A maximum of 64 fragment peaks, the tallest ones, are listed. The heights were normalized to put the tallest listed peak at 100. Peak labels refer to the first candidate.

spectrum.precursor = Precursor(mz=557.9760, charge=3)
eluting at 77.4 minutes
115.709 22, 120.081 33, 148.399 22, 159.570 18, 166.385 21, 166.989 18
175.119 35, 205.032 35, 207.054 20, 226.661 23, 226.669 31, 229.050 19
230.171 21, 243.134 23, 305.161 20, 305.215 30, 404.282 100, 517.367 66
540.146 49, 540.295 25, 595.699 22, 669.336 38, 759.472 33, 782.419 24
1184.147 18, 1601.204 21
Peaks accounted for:
| m/z | ion |
|---|---|
| 175.119 | y1 |
| 540.295 | y4 |
| 669.336 | y5 |
| 782.419 | y6 |
| 404.282 | b1 |
| 517.367 | b2 |
| 759.472 | b4 |
| 305.161 | y2-17 |
| 243.134 | int(LE) |
| 120.081 | F immonium |
| 305.215 | intact tag |
Interpretation: [TMTpro]-VINQMLEFAFR
ID confidence: almost certain
PTMs: a TMTpro tag on the N-terminus
Intensity explained: 54%
Bonds covered: 7 of 10
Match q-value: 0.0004
Neutral mass: 1670.906 Da

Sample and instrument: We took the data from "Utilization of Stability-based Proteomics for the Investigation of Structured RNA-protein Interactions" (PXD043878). The sample originates from Homo sapiens. Experimental condition: strain: LNCaP; material: nuclear lysate. The digesting enzyme was trypsin. Mass spectrometer: Orbitrap Exploris 480. Fragmentation method: HCD.